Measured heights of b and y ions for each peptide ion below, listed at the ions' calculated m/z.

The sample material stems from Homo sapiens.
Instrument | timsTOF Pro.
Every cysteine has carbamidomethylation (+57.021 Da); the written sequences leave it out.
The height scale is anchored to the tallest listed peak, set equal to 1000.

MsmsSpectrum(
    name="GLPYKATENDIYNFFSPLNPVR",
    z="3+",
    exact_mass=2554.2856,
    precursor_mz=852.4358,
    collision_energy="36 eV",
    msms=[(371.2401, 455, "y3"), (485.2831, 545, "y4"), (695.4199, 849, "y6"), (740.3594, 515, "b13^2"), (782.4519, 939, "y7"), (848.4281, 1000, "y14^2"), (929.5203, 462, "y8"), (1076.5887, 947, "y9"), (1089.5211, 470, "b10"), (1202.6052, 402, "b11")]
)

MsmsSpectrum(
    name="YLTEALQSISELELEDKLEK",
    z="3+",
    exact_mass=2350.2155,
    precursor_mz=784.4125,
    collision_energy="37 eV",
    msms=[(389.2395, 691, "y3"), (437.7477, 1000, "y7^2"), (507.2449, 208, "b4"), (558.8110, 557, "y9^2"), (632.3614, 711, "y5"), (723.3903, 731, "y12^2"), (761.4039, 362, "y6"), (766.9063, 537, "y13^2"), (819.4247, 128, "b7"), (830.9356, 349, "y14^2"), (874.4880, 295, "y7"), (887.4777, 403, "y15^2"), (922.9962, 570, "y16^2"), (987.5175, 718, "y17^2"), (1003.5306, 342, "y8"), (1038.0414, 396, "y18^2"), (1038.5410, 557, "b18^2"), (1116.6146, 436, "y9")]
)

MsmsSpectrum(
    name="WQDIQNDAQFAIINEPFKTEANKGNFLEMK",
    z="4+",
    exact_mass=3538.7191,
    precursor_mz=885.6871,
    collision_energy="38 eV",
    msms=[(315.1452, 186, "b2"), (430.1721, 414, "b3"), (540.7789, 95, "y9^2"), (543.2562, 418, "b4"), (671.3148, 1000, "b5"), (755.3901, 245, "y13^2"), (838.4128, 368, "y7"), (877.4507, 459, "y15^2"), (900.3846, 364, "b7"), (966.5077, 314, "y8"), (971.4218, 418, "b8"), (998.9935, 563, "y17^2"), (1055.5355, 409, "y18^2"), (1099.4803, 309, "b9"), (1112.0775, 341, "y19^2"), (1147.5961, 155, "y20^2"), (1221.1304, 286, "y21^2"), (1378.1917, 164, "y24^2")]
)

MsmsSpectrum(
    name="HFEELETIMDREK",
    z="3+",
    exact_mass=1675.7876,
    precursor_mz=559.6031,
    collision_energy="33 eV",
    msms=[(339.6656, 871, "y5^2"), (432.2565, 250, "y3"), (500.2427, 352, "b8^2"), (511.2528, 981, "y8^2"), (543.2198, 657, "b4"), (547.2834, 213, "y4"), (656.3038, 843, "b5"), (678.3239, 833, "y5"), (701.3270, 713, "b11^2"), (785.3464, 306, "b6"), (791.4080, 583, "y6"), (886.3941, 454, "b7"), (892.4557, 213, "y7"), (999.4782, 1000, "b8"), (1021.4983, 806, "y8")]
)

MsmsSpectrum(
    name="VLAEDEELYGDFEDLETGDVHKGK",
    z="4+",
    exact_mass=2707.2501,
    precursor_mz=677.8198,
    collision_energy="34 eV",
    msms=[(332.2292, 588, "y3"), (413.2395, 1000, "b4"), (469.2881, 1000, "y4"), (542.2933, 667, "y10^2"), (568.3566, 553, "y5"), (599.8068, 754, "y11^2"), (657.3090, 237, "b6"), (664.3281, 903, "y12^2"), (683.3835, 693, "y6"), (737.8622, 737, "y13^2"), (740.4050, 79, "y7"), (786.3516, 754, "b7"), (823.8865, 798, "y15^2"), (841.4526, 649, "y8"), (899.4357, 500, "b8"), (905.4182, 211, "y16^2"), (970.4952, 869, "y9"), (1083.5793, 482, "y10"), (1198.6062, 211, "y11"), (1327.6488, 667, "y12")]
)

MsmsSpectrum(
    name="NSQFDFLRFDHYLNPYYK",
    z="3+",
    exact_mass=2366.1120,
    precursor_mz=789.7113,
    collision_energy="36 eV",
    msms=[(330.1408, 396, "b3"), (549.2744, 939, "y8^2"), (570.2922, 672, "y4"), (592.2361, 448, "b5"), (680.3220, 785, "y10^2"), (684.3351, 638, "y5"), (785.8573, 78, "b12^2"), (797.4192, 578, "y6"), (888.4489, 181, "y13^2"), (899.4208, 793, "b14^2"), (945.9623, 1000, "y14^2"), (960.4825, 776, "y7"), (1019.4965, 448, "y15^2"), (1127.0419, 414, "y17^2")]
)

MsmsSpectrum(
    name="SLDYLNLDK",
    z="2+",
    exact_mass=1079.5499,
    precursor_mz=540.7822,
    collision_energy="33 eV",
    msms=[(316.1503, 1000, "b3"), (489.2667, 609, "y4"), (602.3508, 762, "y5"), (765.4141, 571, "y6"), (880.4411, 943, "y7"), (993.5251, 810, "y8")]
)

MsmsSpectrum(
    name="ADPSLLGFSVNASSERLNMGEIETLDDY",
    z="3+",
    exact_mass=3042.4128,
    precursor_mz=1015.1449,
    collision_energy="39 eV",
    msms=[(412.1351, 964, "y3"), (525.2191, 831, "y4"), (597.3243, 669, "b6"), (626.2668, 688, "y5"), (654.3457, 1000, "b7"), (755.3094, 384, "y6"), (801.4141, 420, "b8"), (816.4048, 964, "b16^2"), (868.3934, 741, "y7"), (936.4200, 214, "y16^2"), (995.4886, 831, "b19^2"), (1078.4943, 518, "y19^2"), (1088.5206, 812, "b21^2"), (1101.5575, 750, "b11"), (1145.0626, 581, "b22^2"), (1185.4980, 786, "y10"), (1224.0552, 706, "y22^2"), (1316.6498, 938, "b25^2")]
)

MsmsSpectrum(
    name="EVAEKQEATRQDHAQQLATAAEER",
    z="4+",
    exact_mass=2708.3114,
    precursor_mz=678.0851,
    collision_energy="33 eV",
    msms=[(504.2412, 632, "y4"), (575.2784, 1000, "y5"), (676.3260, 889, "y6"), (693.3364, 744, "b12^2"), (747.3632, 684, "y7"), (761.8658, 350, "b13^2"), (797.3844, 641, "b14^2"), (988.5058, 974, "y9")]
)

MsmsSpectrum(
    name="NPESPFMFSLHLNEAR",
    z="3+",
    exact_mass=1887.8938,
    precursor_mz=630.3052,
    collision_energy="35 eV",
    msms=[(341.1456, 414, "b3"), (370.1959, 867, "y6^2"), (489.2416, 844, "y4"), (543.7881, 1000, "y9^2"), (602.3256, 852, "y5"), (609.3084, 94, "y10^2"), (682.8427, 781, "y11^2"), (731.3690, 352, "y12^2"), (739.3846, 359, "y6"), (774.8850, 883, "y13^2"), (852.4686, 586, "y7"), (939.5007, 609, "y8"), (1086.5691, 438, "y9"), (1217.6095, 359, "y10"), (1364.6780, 609, "y11")]
)

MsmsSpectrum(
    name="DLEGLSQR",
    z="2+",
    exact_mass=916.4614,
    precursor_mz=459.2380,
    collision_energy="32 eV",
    msms=[(390.2096, 221, "y3"), (415.1823, 170, "b4"), (503.2936, 175, "y4"), (560.3151, 1000, "y5"), (689.3577, 396, "y6")]
)

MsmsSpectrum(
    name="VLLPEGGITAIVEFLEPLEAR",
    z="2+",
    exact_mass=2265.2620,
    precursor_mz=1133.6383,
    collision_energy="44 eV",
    msms=[(326.2438, 1000, "b3"), (714.3781, 256, "y6"), (779.4662, 735, "b8"), (827.4622, 547, "y7"), (880.5139, 513, "b9"), (951.5510, 513, "b10"), (1103.5731, 342, "y9"), (1163.7035, 325, "b12")]
)